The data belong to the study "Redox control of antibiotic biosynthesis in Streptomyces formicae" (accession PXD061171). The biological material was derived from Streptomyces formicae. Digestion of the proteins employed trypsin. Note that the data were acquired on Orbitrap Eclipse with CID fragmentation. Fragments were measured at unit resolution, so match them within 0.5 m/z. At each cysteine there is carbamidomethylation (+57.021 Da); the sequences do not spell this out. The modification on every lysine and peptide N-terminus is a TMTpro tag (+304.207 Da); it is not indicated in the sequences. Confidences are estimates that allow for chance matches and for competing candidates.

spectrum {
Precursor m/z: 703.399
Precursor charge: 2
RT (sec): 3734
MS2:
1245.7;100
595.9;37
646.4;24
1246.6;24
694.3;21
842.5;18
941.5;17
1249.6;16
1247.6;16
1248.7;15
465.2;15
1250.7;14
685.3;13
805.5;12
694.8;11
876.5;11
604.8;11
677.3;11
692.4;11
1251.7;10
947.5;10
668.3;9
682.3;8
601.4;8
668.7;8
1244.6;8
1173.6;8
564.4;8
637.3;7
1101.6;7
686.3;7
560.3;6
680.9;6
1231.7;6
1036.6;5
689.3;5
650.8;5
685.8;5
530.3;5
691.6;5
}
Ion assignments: 465.2 is b(1), 530.3 is y(5), 564.4 is b(2), 601.4 is y(6), 692.4 is b(4), 694.3 is precursor-H2O(2+), 805.5 is b(5), 842.5 is y(9), 876.5 is b(6), 941.5 is y(10), 947.5 is b(7), 1101.6 is b(9)-NH3, 1231.7 is b(10)
Putative IDs:
- CVGALAAGNLR (0.99)
Theoretical neutral mass: 1404.7832 Da
Bond coverage: 7 of 10
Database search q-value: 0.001
Source protein: Uncharacterized protein (KY5_6404c, A0A291QIL1)
Residues: 23-33
Taxon: Streptomyces formicae
Measured neutral mass: 1404.783 Da
Termini: one end was not made by the enzyme
Order not shown by the fragments: G3-A4, G8-L10